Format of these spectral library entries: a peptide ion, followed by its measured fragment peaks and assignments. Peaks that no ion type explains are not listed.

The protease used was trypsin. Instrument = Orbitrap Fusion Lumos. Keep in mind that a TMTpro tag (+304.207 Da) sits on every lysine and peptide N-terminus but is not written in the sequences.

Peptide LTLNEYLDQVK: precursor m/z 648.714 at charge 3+
136.08 ... 488 <imm. Y>,
201.12 ... 17 <int. LD-CO>,
226.08 ... 50 <int. NE-H2O>,
228.13 ... 29 <int. LN>,
229.12 ... 42 <int. LD>,
244.09 ... 168 <int. NE>,
249.16 ... 48 <int. YL-CO>,
277.15 ... 27 <int. YL>,
305.21 ... 51 <tag ion>,
329.18 ... 17 <int. TLN>,
357.18 ... 49 <int. LNE>,
390.30 ... 32 <a1>,
392.18 ... 35 <int. YLD>,
418.30 ... 205 <b1>,
451.32 ... 999 <y1>,
501.33 ... 73 <b2-H2O>,
519.34 ... 308 <b2>,
550.39 ... 381 <y2>,
604.43 ... 28 <a3>,
614.42 ... 56 <b3-H2O>,
632.43 ... 340 <b3>,
660.43 ... 18 <y3-H2O>,
661.42 ... 143 <y3-NH3>,
678.44 ... 107 <y3>,
718.48 ... 26 <a4>,
746.47 ... 347 <b4>,
775.46 ... 18 <y4-H2O>,
776.45 ... 33 <y4-NH3>,
793.47 ... 226 <y4>,
847.52 ... 88 <a5>,
857.50 ... 12 <b5-H2O>,
858.49 ... 26 <b5-NH3>,
875.51 ... 874 <b5>,
906.55 ... 58 <y5>,
1010.58 ... 50 <a6>,
1021.55 ... 34 <b6-NH3>,
1038.58 ... 219 <b6>,
1151.66 ... 18 <b7>,
1266.68 ... 46 <b8>
Probability: 99%

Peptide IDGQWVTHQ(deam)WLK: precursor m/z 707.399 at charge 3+
110.07 ... 457 <imm. H>,
159.09 ... 296 <imm. W>,
305.21 ... 134 <tag ion>,
418.30 ... 243 <b1>,
451.32 ... 999 <y1>,
508.80 ... 167 <y5++>,
533.33 ... 252 <b2>,
564.40 ... 449 <y2>,
685.85 ... 147 <b9++>,
686.35 ... 164 <b9++ M+1>,
718.40 ... 550 <b4>,
750.48 ... 254 <y3>,
879.52 ... 236 <y4>,
904.48 ... 337 <b5>,
1003.55 ... 128 <b6>,
1104.60 ... 197 <b7>,
1117.63 ... 127 <y6>
Probability: 99%

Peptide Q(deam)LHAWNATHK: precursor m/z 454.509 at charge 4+
110.07 ... 796 <imm. H>,
294.69 ... 332 <y2++>,
305.22 ... 228 <tag ion>,
342.70 ... 486 <b3++>,
345.22 ... 152 <y3++>,
378.22 ... 264 <b4++>,
434.26 ... 683 <b1>,
451.32 ... 999 <y1>,
519.35 ... 206 <a2>,
522.28 ... 133 <y6-NH3++>,
528.28 ... 374 <b6++>,
547.34 ... 638 <b2>,
563.80 ... 173 <b7++>,
588.38 ... 338 <y2>,
605.32 ... 124 <b8-H2O++>,
684.40 ... 170 <b3>
Probability: 99%